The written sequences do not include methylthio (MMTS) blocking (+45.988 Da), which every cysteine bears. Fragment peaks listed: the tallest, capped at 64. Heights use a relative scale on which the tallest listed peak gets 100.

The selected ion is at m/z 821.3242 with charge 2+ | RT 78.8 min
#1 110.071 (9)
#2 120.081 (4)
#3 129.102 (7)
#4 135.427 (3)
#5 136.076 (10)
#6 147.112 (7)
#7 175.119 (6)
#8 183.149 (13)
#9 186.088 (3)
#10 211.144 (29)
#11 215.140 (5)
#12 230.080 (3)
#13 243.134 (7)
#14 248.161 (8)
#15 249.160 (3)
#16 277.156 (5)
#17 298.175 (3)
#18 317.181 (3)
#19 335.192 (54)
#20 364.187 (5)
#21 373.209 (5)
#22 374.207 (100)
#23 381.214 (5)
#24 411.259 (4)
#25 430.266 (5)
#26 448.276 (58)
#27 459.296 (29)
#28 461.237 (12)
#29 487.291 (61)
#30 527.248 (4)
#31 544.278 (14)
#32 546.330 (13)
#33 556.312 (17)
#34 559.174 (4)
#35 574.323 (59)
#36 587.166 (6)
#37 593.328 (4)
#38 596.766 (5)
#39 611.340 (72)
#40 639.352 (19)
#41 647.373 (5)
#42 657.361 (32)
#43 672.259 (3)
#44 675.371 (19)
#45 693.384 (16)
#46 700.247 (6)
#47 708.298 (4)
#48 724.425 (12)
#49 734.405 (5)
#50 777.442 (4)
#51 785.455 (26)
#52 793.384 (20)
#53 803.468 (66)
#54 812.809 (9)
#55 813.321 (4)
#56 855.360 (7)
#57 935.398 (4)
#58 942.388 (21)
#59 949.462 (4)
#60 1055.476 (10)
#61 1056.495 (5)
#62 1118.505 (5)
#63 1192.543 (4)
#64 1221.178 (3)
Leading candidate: NACDHLSGFNVCNR
Assignment confidence: strong, 90%
Elemental formula: C64H100N22O21S4
Monoisotopic mass: 1640.6316 Da
Precursor error: +1.4 ppm
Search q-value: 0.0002
Species: Rattus norvegicus
Labelled peaks:
175.119,y(1)
855.360,y(7)
942.388,y(8)
1055.476,y(9)
1192.543,y(10)
596.766,y(10) 2+
186.088,b(2)
587.166,b(5)
700.247,b(6)
559.174,a(5)
672.259,a(6)
812.809,precursor-NH3 2+
110.071,imm. H
120.081,imm. F

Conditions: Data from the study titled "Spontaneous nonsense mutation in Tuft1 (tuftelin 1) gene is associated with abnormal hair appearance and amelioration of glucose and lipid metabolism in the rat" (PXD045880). Sample source (organism): Rattus norvegicus. The sample: strain: BXH6 recombinant inbred; material: liver; genotype: Tuft1 nonsense mutant. The protein sample was treated with trypsin for digestion. Acquisition details: instrument Orbitrap Exploris 480, fragmentation HCD.